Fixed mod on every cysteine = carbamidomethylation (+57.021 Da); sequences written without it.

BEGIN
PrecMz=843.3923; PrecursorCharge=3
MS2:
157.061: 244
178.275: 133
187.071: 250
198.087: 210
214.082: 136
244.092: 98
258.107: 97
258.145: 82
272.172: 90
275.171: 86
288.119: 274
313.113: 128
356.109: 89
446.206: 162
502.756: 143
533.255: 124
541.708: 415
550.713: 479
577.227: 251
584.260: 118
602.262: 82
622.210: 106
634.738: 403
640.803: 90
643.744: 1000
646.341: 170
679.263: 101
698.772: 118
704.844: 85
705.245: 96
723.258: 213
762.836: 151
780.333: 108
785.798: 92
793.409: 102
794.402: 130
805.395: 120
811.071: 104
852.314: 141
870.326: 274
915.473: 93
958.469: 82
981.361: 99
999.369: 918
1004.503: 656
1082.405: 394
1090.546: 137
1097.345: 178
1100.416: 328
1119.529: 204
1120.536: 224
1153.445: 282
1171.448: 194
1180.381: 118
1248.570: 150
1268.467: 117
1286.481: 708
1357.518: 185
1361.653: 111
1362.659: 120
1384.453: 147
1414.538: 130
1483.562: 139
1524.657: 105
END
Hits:
* GMKES[Phospho]SPLKELEDPNFIEEQK (55%)
* GMKESS[Phospho]PLKELEDPNFIEEQK (45%)
Localization is not certain.
Marked peaks for the first candidate: 258.15 y2-NH3; 275.17 y2; 446.21 b4; 502.76 y8²⁺; 533.26 y4; 584.26 b10²⁺; 602.26 b6-H3PO4; 640.80 b11²⁺; 646.34 y5; 762.84 b13²⁺; 793.41 y6; 1004.50 y8; 1119.53 y9; 1120.54 y9 M+1; 1248.57 y10; 1361.65 y11; 1362.66 y11 M+1; 1524.66 b13

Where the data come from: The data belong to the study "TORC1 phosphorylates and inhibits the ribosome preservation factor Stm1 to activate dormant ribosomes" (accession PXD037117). Species listed for the study: Saccharomyces cerevisiae and Homo sapiens. The sample: extract: phosphopeptides (Fe(III)-IMAC enrichment). The data come from Orbitrap Fusion Lumos.